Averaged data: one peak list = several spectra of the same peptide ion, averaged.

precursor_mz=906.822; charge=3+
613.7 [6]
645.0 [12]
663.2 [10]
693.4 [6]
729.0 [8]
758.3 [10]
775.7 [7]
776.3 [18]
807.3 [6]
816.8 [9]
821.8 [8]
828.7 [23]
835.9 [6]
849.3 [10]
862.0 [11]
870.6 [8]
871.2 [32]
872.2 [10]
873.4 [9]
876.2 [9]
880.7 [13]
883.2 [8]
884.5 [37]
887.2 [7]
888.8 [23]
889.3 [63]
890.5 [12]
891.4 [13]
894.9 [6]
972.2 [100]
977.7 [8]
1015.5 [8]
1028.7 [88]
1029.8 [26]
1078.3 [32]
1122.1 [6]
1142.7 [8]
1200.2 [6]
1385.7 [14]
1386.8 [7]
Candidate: ATFDEVILPIYAPAEFIPVKGQGSR (90%)
PTMs: none
Monoisotopic mass: 2717.4429 Da
Intensity explained: 55%
Bonds covered: 9 of 24
Source protein: Acetylornithine/succinyldiaminopimelate aminotransferase (argD, P18335)
Protein's organism: Escherichia coli
Order not shown by the fragments: T2-F3, L8-Y11, A14-R25
Explained peaks:
ion	m/z
y12++	645.0
b6	663.2
y13++	693.4
y14++	729.0
b7-H2O	758.3
b7	776.3
y24+++	883.2
b8 or b16++	889.3
y18++	972.2
y19++	1028.7
y20++	1078.3
y21++	1142.7
y22++	1200.2
y13	1385.7
y13 iso1	1386.8

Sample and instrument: This sample is of Escherichia coli origin. These are CID spectra. The fragment scans are low resolution (about ±0.5 m/z).